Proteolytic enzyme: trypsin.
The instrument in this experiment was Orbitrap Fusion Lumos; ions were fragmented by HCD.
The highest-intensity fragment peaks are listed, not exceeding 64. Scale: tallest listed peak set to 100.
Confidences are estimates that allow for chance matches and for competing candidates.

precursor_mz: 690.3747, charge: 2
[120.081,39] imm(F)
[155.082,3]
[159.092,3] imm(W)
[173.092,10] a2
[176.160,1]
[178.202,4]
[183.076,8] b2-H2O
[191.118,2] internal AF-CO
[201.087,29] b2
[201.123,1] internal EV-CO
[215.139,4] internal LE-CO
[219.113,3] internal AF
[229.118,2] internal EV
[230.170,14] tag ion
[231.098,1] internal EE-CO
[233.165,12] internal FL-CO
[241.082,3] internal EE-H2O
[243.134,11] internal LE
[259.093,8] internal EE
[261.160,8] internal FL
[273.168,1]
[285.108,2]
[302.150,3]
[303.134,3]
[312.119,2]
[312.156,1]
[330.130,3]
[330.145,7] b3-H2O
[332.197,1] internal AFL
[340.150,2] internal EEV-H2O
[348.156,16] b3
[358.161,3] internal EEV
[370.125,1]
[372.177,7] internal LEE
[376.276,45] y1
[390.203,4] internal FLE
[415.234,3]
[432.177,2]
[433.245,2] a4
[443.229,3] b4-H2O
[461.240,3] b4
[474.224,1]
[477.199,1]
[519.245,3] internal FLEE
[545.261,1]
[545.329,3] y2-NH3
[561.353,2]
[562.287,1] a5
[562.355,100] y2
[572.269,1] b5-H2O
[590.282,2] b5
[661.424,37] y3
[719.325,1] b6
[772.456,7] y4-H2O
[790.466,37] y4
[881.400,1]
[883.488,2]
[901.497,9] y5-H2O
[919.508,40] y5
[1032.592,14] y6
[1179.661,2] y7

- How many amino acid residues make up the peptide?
  It contains 9 residues.

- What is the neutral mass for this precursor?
  1378.735 Da, from (m/z − 1.00728) × 2.

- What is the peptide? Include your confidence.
  EAFLEEVWK(+229.16) (prob. 99%)

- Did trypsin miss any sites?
  Count: 0.

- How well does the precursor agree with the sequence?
  The calculated value is m/z 690.3741, and the resulting error is +0.9 ppm.

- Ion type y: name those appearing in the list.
  y1, y2, y3, y4, y5, y6 and y7.